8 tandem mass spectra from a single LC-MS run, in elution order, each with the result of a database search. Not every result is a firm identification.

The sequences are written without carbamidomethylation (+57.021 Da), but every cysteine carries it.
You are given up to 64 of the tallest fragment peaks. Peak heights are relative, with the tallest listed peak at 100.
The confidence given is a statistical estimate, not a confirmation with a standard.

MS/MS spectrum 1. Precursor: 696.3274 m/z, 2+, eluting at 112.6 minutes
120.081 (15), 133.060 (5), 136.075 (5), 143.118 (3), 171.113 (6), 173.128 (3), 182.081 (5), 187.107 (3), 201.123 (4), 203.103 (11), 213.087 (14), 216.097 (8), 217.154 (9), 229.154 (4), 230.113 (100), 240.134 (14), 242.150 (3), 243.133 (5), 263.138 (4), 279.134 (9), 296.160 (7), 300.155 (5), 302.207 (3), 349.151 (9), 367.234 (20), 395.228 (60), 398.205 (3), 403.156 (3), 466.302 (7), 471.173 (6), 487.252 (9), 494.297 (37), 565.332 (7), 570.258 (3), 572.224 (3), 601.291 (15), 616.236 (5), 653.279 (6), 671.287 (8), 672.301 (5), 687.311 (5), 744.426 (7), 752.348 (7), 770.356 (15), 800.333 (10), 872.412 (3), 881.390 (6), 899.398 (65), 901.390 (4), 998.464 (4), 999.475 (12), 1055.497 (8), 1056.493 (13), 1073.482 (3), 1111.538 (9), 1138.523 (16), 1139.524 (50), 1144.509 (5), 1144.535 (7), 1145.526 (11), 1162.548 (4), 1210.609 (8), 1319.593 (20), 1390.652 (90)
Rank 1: GLSTGLGDEGGFAPN
ID confidence: 0.55
Peaks accounted for:
133.060,y1
230.113,y2
171.113,b2
1162.548,b13
213.087,y2-NH3
240.134,b3-H2O
398.205,b5-H2O
1073.482,b12-H2O
1144.535,b13-H2O
143.118,a2
687.311,precursor-H2O(2+)
120.081,imm F

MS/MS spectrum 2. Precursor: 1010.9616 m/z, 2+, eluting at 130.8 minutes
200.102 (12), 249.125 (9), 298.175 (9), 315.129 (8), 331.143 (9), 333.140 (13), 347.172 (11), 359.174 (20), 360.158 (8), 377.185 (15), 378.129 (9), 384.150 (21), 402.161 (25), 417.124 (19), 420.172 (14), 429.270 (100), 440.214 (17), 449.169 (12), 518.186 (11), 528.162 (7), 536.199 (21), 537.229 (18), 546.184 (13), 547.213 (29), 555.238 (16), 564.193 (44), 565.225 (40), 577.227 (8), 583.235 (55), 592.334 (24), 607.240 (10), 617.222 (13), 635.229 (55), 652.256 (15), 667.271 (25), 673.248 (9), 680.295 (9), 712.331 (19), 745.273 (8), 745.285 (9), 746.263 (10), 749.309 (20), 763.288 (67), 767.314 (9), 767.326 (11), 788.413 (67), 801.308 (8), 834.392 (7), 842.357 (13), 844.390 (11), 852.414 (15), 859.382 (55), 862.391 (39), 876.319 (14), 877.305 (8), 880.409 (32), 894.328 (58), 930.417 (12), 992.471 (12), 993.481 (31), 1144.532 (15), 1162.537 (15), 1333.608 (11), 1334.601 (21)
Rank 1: GLSTGLGDEGGFAPNLDSNAE
ID confidence: 0.60
Peaks accounted for:
333.140,y3
420.172,y4
859.382,y8
930.417,y9
1162.537,b13
315.129,y3-H2O
402.161,y4-H2O
842.357,y8-NH3
1144.532,b13-H2O

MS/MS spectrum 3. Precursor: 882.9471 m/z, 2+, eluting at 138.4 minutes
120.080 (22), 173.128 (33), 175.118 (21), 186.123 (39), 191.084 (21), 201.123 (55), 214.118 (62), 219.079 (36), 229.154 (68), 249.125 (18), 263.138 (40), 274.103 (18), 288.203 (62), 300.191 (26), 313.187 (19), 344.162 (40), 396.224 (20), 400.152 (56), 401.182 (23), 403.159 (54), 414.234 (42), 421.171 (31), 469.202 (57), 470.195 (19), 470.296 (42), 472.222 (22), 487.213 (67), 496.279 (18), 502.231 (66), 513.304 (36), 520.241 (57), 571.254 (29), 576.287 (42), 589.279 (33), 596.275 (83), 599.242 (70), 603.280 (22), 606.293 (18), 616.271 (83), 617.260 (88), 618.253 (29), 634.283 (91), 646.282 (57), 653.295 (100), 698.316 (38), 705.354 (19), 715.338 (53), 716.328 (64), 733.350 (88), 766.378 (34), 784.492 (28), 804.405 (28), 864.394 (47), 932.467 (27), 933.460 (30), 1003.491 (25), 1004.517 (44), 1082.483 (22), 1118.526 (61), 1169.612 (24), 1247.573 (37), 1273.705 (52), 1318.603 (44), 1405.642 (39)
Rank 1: TVVNVGIGGSDLGPVM[Oxidation]AY
ID confidence: 0.99
Monoisotopic mass: 1763.8764 Da
Peaks accounted for:
400.152,y3
596.275,y5
653.295,y6
766.378,y7
1082.483,y11
201.123,b2
300.191,b3
414.234,b4
513.304,b5
1169.612,b13
396.224,b4-H2O
496.279,b5-NH3
173.128,a2
313.187,internal VVN
344.162,internal PVM[Oxidation]
401.182,internal GPVM[Oxidation]

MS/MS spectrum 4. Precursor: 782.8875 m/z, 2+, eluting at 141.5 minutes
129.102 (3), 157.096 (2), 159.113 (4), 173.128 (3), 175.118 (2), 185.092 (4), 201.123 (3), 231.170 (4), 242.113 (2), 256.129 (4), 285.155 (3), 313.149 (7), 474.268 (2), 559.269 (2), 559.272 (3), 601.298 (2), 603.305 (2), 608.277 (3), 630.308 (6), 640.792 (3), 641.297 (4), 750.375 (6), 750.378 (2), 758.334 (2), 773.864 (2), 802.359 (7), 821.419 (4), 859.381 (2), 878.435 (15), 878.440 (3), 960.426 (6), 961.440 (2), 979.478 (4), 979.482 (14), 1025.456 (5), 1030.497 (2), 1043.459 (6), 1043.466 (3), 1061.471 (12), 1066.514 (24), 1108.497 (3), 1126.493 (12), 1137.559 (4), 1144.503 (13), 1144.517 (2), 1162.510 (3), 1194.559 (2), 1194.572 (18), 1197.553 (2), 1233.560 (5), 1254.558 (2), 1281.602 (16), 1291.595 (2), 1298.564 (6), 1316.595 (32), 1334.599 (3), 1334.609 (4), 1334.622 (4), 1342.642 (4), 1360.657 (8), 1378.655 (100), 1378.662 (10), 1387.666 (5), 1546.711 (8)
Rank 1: SVPSGASTGAFEAVER
ID confidence: 0.99
Monoisotopic mass: 1563.7529 Da
Peaks accounted for:
175.118,y1
474.268,y4
603.305,y5
750.378,y6
821.419,y7
878.435,y8
979.482,y9
1066.514,y10
1137.559,y11
1194.572,y12
1281.602,y13
641.297,y13(2+)
1378.662,y14
1360.657,y14-H2O
1144.517,b13-H2O
159.113,a2
773.864,precursor-H2O(2+)
242.113,internal PSG
313.149,internal PSGA

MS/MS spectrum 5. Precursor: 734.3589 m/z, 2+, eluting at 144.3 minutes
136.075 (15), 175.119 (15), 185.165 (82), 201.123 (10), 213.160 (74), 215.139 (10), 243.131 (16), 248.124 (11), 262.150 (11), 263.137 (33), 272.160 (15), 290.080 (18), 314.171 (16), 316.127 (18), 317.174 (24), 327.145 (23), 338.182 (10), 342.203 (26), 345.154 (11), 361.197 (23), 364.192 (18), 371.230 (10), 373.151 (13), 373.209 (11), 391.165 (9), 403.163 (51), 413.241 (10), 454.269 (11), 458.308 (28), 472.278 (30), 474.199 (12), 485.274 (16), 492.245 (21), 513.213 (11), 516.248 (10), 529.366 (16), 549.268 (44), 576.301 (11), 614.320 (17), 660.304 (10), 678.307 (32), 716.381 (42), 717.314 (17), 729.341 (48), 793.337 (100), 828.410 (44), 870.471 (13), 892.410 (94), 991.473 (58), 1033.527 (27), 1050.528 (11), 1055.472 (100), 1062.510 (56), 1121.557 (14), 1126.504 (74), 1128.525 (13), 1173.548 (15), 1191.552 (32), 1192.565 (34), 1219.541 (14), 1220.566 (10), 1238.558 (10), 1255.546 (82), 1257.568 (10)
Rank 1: VLEAYVDEGPTM[Oxidation]K
ID confidence: 0.99
Monoisotopic mass: 1466.6963 Da
Peaks accounted for:
492.245,y4
549.268,y5
678.307,y6
793.337,y7
892.410,y8
1055.472,y9
1126.504,y10
1255.546,y11
213.160,b2
342.203,b3
413.241,b4
576.301,b5
660.304,y6-H2O
729.341,y7-CH4SO
828.410,y8-CH4SO
991.473,y9-CH4SO
1062.510,y10-CH4SO
1191.552,y11-CH4SO
185.165,a2
215.139,internal LE-CO
243.131,internal LE
263.137,internal YV
314.171,internal LEA
403.163,internal GPTM[Oxidation]
136.075,imm Y
1192.565,y11-CH4SO+i

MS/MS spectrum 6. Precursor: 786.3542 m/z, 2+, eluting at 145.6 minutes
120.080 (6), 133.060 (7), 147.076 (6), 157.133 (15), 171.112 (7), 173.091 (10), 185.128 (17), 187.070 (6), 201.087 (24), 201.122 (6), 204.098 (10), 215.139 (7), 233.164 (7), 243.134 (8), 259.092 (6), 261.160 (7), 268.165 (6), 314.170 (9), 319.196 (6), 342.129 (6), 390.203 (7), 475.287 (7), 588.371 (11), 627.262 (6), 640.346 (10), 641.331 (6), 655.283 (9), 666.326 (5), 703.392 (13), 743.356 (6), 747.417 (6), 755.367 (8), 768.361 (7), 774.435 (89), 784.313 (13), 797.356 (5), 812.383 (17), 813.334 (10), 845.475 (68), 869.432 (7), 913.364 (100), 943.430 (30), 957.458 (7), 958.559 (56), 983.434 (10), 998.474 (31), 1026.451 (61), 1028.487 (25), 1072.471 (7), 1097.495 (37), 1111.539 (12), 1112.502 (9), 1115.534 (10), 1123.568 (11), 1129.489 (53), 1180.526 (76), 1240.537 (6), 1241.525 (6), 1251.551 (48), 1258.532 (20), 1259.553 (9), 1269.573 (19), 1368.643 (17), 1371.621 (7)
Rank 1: AEIEGEMGDSHVGLQ
ID confidence: 0.99
Monoisotopic mass: 1570.6933 Da
Peaks accounted for:
147.076,y1
640.346,y6
755.367,y7
812.383,y8
943.430,y9
1072.471,y10
1129.489,y11
1258.532,y12
1371.621,y13
201.087,b2
314.170,b3
243.134,y2-NH3
1240.537,y12-H2O
173.091,a2

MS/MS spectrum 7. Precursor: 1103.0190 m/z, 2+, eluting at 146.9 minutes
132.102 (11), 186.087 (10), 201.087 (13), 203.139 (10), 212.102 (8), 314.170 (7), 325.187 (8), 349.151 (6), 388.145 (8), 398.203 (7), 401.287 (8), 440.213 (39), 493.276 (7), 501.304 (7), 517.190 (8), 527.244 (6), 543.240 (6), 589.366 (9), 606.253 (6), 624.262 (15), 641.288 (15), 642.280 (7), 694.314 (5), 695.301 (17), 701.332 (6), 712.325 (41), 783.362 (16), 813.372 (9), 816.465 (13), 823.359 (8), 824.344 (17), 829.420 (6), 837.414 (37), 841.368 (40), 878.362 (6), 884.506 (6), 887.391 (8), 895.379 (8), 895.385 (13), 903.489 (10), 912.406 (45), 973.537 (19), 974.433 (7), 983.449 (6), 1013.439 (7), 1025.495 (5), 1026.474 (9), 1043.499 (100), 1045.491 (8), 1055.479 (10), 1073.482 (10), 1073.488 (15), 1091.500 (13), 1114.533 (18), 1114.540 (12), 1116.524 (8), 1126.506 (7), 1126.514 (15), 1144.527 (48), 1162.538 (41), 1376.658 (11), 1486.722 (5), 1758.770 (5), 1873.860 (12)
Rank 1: GLSTGLGDEGGFAPNLDSNAEAL
ID confidence: 0.90
Monoisotopic mass: 2204.0233 Da
Peaks accounted for:
132.102,y1
203.139,y2
1043.499,y10
1114.540,y11
1091.500,b12
1162.538,b13
1486.722,b16
1873.860,b20
314.170,y3-H2O
1025.495,y10-H2O
1026.474,y10-NH3
398.203,b5-H2O
1073.488,b12-H2O
1144.527,b13-H2O
325.187,internal PNL
388.145,internal DSNA
440.213,internal PNLD
527.244,internal PNLDS
641.288,internal PNLDSN

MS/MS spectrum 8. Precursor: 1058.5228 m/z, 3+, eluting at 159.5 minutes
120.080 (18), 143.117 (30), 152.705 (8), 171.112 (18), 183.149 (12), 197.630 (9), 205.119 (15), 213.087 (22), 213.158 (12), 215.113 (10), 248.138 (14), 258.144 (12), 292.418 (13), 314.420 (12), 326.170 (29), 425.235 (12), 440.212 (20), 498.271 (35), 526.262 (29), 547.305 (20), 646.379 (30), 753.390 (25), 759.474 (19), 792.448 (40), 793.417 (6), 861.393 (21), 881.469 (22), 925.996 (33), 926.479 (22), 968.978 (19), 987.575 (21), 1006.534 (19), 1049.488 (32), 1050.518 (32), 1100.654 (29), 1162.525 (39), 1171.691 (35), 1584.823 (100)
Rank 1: GLSTGLGDEGGFAPNLDSNAEALDLIVSAIEK
ID confidence: 0.90
Monoisotopic mass: 3172.5776 Da
Peaks accounted for:
547.305,y5
646.379,y6
759.474,y7
987.575,y9
1100.654,y10
1171.691,y11
1006.534,y19(2+)
171.112,b2
258.144,b3
1162.525,b13
143.117,a2
440.212,internal PNLD
120.080,imm F

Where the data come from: Source species: Schaalia odontolytica. Recorded for this sample: material: cell wall; medium: brain heart infusion (BHI) broth; time: 24 h growth; extract: mutanolysin-released cell wall proteins. Protein cleavage by trypsin. The experiment used Orbitrap Fusion as its mass spectrometer.